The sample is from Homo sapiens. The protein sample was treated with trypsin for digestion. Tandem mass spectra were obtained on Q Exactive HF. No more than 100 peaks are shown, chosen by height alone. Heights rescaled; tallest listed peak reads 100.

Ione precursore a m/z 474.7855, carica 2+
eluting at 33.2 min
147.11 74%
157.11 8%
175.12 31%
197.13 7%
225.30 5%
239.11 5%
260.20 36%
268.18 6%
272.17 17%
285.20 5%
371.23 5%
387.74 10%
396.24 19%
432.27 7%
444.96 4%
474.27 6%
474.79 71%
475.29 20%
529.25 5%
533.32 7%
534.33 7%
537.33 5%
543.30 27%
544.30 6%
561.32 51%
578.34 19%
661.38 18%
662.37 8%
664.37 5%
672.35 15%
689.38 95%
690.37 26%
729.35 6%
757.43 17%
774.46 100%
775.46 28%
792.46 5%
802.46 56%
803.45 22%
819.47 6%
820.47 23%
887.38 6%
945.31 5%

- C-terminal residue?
  The residue is lysine (K).

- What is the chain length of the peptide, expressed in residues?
  Peptide length = 7 residues.

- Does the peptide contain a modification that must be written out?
  No, nothing to report.

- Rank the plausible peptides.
  1. RKFEQLK (99%)

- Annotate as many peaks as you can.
  a6 774.46, b5 689.38, y1 147.11, p++ 474.79, b6 802.46, b4 561.32, y2 260.20, a6 13C 775.46, b4-H2O 543.30, b5 13C 690.37, p++ 13C 475.29, a5 661.38, b5-NH3 672.35, a4 533.32, b3 432.27, b2-NH3 268.18, b4-H2O 13C 544.30, y5 664.37, b2 285.20, y6 792.46, y3-NH3 371.23

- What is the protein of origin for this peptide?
  Polyadenylate-binding protein 4 (PABPC4, Q13310), residues 278 to 284.

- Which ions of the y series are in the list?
  y1, y2, y5 and y6.

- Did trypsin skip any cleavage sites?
  Total missed: 2 (after R1 and K2).

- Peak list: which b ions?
  b2, b3, b4, b5 and b6.